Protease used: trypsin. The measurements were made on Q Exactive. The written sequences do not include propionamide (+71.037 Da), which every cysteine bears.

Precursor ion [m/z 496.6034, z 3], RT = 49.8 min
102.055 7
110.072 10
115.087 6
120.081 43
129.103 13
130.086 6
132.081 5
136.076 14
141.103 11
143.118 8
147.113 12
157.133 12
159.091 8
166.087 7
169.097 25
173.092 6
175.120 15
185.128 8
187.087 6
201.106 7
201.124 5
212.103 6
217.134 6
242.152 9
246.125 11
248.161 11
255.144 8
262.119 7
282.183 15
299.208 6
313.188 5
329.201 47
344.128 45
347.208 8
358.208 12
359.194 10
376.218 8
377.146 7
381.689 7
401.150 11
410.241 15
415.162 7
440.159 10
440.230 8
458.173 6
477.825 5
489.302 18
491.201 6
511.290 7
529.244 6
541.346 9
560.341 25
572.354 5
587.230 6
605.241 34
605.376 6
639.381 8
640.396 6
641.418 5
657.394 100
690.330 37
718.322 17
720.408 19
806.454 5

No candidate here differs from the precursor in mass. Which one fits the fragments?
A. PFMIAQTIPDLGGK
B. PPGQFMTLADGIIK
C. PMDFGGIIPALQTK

C: PMDFGGIIPALQTK.

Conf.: 99%
Ion assignments:
147.113 y1 +K
248.161 y2 +T
376.218 y3 +Q
489.302 y4 +L
560.341 y5 +A
657.394 y6 +P
329.201 y6 2+
344.128 b3 +PMD
491.201 b4 +F
605.241 b6 +GG
718.322 b7 +I
129.103 y1-H2O
130.086 y1-NH3
358.208 y3-H2O
359.194 y3-NH3
639.381 y6-H2O
587.230 b6-H2O
201.106 a2
690.330 a7
141.103 internal PA-CO
157.133 internal AL-CO
169.097 internal PA
185.128 internal AL
242.152 internal LQ
262.119 internal FGG
282.183 internal IPA
313.188 internal ALQ
377.146 internal DFGG
410.241 internal PALQ
511.290 internal PALQT
120.081 imm(F)